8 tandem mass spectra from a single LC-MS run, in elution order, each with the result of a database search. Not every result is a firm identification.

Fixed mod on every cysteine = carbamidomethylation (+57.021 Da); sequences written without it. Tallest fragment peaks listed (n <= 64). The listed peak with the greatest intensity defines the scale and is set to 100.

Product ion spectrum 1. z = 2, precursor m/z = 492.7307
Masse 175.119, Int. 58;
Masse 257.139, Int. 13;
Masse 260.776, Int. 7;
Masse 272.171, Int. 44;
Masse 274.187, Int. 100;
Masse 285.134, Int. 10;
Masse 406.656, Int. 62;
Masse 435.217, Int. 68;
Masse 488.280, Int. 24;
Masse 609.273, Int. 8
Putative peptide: HFPDTDPR (60%)
Fragment annotation:
Masse 175.119, Int. 58 "y1";
Masse 257.139, Int. 13 "a2";
Masse 260.776, Int. 7 "?";
Masse 272.171, Int. 44 "y2";
Masse 274.187, Int. 100 "?";
Masse 285.134, Int. 10 "b2";
Masse 406.656, Int. 62 "?";
Masse 435.217, Int. 68 "?";
Masse 488.280, Int. 24 "?";
Masse 609.273, Int. 8 "?"

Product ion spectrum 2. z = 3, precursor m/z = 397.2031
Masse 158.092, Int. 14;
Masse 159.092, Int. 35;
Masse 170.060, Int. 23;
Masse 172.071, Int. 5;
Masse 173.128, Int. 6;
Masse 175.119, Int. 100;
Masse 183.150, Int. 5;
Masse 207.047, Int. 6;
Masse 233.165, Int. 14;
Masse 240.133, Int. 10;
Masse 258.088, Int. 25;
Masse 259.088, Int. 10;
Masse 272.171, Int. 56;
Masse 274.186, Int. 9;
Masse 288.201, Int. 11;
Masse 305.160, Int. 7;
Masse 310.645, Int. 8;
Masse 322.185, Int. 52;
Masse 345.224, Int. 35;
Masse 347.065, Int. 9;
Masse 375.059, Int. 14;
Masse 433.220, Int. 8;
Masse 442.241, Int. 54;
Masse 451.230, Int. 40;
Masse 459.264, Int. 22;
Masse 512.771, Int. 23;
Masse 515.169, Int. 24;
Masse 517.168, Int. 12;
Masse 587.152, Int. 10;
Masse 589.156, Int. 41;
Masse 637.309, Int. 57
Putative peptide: no confident match

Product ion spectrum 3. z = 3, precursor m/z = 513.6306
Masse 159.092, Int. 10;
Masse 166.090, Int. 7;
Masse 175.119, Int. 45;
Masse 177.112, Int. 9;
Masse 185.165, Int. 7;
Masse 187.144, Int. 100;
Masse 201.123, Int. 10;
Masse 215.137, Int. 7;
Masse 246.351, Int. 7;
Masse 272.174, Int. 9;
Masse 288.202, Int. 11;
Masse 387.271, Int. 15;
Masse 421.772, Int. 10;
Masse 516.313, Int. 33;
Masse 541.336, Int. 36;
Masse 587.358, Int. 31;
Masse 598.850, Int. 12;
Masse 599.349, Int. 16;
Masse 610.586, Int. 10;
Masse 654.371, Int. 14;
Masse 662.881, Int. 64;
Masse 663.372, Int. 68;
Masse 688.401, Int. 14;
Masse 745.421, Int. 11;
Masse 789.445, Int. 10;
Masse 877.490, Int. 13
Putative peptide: TIQDWIIRPQLR (90%)
Fragment annotation:
Masse 159.092, Int. 10 "Imm-W";
Masse 166.090, Int. 7 "?";
Masse 175.119, Int. 45 "y1";
Masse 177.112, Int. 9 "?";
Masse 185.165, Int. 7 "?";
Masse 187.144, Int. 100 "a2";
Masse 201.123, Int. 10 "?";
Masse 215.137, Int. 7 "b2";
Masse 246.351, Int. 7 "?";
Masse 272.174, Int. 9 "?";
Masse 288.202, Int. 11 "y2";
Masse 387.271, Int. 15 "?";
Masse 421.772, Int. 10 "?";
Masse 516.313, Int. 33 "?";
Masse 541.336, Int. 36 "y8^2";
Masse 587.358, Int. 31 "?";
Masse 598.850, Int. 12 "y9^2";
Masse 599.349, Int. 16 "y9^2 iso1";
Masse 610.586, Int. 10 "?";
Masse 654.371, Int. 14 "y10-NH3^2";
Masse 662.881, Int. 64 "y10^2";
Masse 663.372, Int. 68 "?";
Masse 688.401, Int. 14 "?";
Masse 745.421, Int. 11 "?";
Masse 789.445, Int. 10 "?";
Masse 877.490, Int. 13 "?"

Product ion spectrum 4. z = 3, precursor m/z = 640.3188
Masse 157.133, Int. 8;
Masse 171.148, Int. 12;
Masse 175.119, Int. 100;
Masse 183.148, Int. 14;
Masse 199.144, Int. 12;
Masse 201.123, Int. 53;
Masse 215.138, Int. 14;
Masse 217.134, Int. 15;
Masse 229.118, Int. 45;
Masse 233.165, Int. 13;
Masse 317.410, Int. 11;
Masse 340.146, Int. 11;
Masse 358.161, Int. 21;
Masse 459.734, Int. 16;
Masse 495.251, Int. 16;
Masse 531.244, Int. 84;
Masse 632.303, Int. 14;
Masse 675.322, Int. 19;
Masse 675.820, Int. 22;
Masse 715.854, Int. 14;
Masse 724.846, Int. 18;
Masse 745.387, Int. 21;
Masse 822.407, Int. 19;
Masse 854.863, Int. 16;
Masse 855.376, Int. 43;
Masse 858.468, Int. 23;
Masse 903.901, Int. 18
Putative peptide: no confident match

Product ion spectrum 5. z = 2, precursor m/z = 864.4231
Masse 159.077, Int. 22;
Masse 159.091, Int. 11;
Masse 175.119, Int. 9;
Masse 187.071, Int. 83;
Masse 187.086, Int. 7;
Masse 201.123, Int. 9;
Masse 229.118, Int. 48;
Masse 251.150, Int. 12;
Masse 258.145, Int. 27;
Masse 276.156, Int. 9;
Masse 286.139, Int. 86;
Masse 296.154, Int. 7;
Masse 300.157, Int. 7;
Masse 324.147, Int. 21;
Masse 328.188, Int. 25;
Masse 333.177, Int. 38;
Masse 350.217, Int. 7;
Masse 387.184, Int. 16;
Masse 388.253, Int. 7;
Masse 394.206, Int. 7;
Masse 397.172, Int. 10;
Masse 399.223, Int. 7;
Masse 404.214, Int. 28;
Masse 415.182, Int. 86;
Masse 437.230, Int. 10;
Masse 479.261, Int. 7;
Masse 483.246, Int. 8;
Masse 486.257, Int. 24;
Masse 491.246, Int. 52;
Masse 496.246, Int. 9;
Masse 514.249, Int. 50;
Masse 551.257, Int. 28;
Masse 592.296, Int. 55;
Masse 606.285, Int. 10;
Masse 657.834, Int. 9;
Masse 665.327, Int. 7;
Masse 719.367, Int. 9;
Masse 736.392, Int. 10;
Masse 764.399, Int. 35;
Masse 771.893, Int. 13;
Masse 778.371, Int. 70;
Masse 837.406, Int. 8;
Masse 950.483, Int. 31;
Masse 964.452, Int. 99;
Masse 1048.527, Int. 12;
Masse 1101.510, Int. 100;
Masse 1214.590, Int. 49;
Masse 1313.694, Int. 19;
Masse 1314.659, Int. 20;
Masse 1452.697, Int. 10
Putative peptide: unknown

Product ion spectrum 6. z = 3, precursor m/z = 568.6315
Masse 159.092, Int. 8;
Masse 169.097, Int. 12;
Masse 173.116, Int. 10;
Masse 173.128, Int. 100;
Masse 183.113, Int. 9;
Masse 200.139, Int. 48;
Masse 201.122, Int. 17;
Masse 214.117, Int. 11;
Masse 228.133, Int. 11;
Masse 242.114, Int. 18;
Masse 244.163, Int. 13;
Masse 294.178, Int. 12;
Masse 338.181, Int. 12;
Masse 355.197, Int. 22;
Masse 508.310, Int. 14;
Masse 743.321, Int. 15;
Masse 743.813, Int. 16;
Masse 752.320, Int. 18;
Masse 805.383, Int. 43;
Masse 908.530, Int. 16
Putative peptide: no peptide assigned

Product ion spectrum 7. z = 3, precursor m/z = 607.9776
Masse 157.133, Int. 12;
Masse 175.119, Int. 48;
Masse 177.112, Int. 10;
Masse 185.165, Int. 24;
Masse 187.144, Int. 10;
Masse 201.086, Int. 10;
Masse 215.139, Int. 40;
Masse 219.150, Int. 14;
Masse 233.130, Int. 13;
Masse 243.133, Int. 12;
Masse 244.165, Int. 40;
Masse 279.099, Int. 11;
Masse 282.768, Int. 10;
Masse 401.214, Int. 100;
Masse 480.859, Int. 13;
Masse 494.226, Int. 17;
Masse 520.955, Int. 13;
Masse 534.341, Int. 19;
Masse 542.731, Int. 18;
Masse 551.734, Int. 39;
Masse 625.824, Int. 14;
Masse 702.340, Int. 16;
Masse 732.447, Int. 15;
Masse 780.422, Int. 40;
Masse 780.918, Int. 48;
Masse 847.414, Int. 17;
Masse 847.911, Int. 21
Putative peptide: none found

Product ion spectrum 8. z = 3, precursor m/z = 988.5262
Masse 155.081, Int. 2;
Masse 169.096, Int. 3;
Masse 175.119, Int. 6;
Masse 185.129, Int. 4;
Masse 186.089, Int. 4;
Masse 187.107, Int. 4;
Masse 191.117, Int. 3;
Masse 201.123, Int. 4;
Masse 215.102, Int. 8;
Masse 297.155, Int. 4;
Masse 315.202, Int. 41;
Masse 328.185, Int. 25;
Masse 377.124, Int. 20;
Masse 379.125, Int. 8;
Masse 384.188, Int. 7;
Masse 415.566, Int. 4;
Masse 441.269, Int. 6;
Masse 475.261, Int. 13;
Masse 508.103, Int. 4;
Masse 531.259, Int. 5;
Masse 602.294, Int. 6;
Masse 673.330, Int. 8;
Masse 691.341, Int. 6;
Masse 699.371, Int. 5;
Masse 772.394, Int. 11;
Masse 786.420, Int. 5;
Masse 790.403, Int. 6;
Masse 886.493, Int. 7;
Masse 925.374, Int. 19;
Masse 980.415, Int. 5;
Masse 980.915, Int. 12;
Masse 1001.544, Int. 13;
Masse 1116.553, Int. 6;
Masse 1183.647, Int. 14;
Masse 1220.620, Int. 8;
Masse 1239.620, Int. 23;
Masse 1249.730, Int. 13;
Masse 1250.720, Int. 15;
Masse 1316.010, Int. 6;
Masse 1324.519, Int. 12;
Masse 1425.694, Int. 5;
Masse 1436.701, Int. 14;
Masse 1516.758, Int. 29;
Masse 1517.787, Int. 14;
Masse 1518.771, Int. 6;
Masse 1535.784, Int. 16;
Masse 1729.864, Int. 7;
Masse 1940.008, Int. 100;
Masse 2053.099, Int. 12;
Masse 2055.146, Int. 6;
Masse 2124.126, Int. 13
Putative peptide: not identified

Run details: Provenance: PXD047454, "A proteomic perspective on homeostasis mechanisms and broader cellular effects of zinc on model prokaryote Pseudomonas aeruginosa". Taxonomy: Pseudomonas aeruginosa PAO1. Protease used: trypsin. The mass spectrometer was Q Exactive.